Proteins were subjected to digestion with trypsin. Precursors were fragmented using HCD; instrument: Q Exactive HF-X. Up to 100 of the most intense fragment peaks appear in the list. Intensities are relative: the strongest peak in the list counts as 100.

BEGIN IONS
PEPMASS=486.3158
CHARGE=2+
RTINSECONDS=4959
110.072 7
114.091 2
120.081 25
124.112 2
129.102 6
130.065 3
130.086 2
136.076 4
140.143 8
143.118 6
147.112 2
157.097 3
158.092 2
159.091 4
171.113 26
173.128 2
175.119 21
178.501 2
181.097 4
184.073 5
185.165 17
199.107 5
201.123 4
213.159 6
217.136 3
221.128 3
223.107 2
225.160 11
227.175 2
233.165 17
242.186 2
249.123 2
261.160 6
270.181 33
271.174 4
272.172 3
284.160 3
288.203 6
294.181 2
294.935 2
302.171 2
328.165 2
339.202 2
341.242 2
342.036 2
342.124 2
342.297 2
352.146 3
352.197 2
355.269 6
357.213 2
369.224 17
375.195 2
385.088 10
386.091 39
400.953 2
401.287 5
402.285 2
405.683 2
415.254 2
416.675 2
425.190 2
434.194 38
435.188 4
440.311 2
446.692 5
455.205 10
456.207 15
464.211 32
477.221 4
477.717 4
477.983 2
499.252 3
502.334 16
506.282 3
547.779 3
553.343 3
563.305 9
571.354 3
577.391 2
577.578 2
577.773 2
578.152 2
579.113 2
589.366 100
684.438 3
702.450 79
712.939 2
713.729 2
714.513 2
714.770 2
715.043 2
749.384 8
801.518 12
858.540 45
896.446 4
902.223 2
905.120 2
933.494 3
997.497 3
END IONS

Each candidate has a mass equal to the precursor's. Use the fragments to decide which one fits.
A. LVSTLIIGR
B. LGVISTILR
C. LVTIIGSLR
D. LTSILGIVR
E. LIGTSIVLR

The answer is LGVISTILR, option B. Count of matched b and y ions: 3 for A, 10 for B, 5 for C, 4 for D and 5 for E.

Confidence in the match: high
Ions assigned:
int. GV-CO	129.102
a2	143.118
int. GV	157.097
y1-NH3	158.092
b2	171.113
int. IS-CO	173.128
y1	175.119
int. VI-CO	185.165
int. IS	201.123
int. VI	213.159
int. IL	227.175
a3	242.186
b3	270.181
y2-NH3	271.174
int. IST-H2O	284.160
y2	288.203
int. IST	302.171
int. GVIS	357.213
y3	401.287
int. ISTI	415.254
y4	502.334
y5	589.366
y6	702.450
y7	801.518
y8	858.540